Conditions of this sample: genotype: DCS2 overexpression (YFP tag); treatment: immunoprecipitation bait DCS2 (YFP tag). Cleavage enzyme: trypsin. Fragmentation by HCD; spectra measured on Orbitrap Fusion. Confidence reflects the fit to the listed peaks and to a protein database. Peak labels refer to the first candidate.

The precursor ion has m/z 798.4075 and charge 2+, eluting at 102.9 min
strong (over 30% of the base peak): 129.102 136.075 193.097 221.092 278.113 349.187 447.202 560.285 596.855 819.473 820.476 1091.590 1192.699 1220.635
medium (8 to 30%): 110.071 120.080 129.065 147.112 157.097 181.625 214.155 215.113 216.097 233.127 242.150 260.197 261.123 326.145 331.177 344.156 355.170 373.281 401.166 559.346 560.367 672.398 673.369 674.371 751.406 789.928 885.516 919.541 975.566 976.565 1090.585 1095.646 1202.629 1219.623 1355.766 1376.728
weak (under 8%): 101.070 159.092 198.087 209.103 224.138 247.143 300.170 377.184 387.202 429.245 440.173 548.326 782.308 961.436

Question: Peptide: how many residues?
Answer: The peptide is 14 residues long.

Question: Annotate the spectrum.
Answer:
  147.112 y1
  260.197 y2
  373.281 y3
  819.473 y6
  975.566 y8
  1090.585 y9
  1219.623 y10
  221.092 b2
  278.113 b3
  377.184 b4
  129.102 y1-H2O
  193.097 a2
  349.187 a4
  401.166 int(GVED)
  447.202 int(PYW)
  560.285 int(PYWL)
  673.369 int(PYWLI)
  136.075 Y immonium
  159.092 W immonium

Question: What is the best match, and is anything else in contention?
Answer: GYGVEDGVPYWLIK - 99%

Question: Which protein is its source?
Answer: Thiol protease aleurain (ALEU, Q8H166), residues 311 to 324; it is shared, with other genes numbering 2.

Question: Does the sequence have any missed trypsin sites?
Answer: None were missed.

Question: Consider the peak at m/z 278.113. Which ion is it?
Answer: m/z 278.113 is b3: the first 3 residues (GYG), charge 1+.